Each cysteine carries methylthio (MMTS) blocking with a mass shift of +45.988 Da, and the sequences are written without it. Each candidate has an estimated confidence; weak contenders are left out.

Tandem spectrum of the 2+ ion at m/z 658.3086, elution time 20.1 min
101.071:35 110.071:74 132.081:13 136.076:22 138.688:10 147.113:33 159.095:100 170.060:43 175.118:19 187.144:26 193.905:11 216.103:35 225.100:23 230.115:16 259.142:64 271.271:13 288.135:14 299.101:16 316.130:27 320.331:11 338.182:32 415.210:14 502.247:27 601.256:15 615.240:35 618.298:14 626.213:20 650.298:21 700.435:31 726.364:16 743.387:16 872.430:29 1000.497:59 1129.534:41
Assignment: WEQEQISHMK - 99%
Mods: none
Calculated mass: 1314.6027 Da
Mass error: -0.0 ppm
Explained intensity: 55%
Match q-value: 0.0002
From protein: ABC transporter F family member 1 (ABCF1, Q9FJH6)
Organism: Arabidopsis thaliana
Measured neutral mass: 1314.603 Da
Residues the ladder does not order: Q5-I6, H8-M9
Peak annotations: {"159.095": "a1", "110.071": "imm. H", "1000.497": "y8", "1129.534": "y9", "101.071": "imm. Q", "147.113": "y1", "338.182": "internal-ISH", "872.430": "y7", "316.130": "b2", "502.247": "y4", "225.100": "internal-SH", "726.364": "y6-NH3", "743.387": "y6", "415.210": "y3", "288.135": "a2"}

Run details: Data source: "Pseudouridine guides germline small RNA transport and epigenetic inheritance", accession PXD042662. Derived from Arabidopsis thaliana. Conditions of this sample: extract: anti-GFP immunoprecipitation. Enzyme used for proteolysis: trypsin. MS/MS acquired on Orbitrap Exploris 480.